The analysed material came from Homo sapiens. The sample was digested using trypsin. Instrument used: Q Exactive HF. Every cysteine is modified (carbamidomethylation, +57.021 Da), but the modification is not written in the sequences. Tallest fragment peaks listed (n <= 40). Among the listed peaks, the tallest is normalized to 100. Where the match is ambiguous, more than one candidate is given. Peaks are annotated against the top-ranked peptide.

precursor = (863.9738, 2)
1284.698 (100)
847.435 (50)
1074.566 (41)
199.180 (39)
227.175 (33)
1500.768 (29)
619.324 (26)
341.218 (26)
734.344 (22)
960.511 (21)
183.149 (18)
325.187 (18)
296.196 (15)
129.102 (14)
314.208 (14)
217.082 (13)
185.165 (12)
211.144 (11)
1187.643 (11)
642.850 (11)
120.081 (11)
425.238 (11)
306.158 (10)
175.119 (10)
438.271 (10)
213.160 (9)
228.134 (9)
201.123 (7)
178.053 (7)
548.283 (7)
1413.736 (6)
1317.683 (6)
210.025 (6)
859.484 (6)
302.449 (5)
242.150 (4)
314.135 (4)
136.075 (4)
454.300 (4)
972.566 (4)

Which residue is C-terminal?
R, arginine.

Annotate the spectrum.
175.119 is y1; 306.158 is y2; 548.283 is y4; 619.324 is y5; 734.344 is y6; 847.435 is y7; 960.511 is y8; 1074.566 is y9; 1187.643 is y10; 1284.698 is y11; 642.850 is y11^2+; 1413.736 is y12; 1500.768 is y13; 227.175 is b2; 314.208 is b3; 296.196 is b3-18; 425.238 is b4-18; 199.180 is a2; 183.149 is PI-28 internal; 201.123 is LS internal; 211.144 is PI internal; 217.082 is SE internal; 228.134 is IN internal; 314.135 is SEP internal; 325.187 is PIN internal; 341.218 is INI internal; 438.271 is PINI internal; 454.300 is INII internal

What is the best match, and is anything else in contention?
LLSEPINIIDALEMR
P(correct): 0.99
Lower-ranked matches: nothing close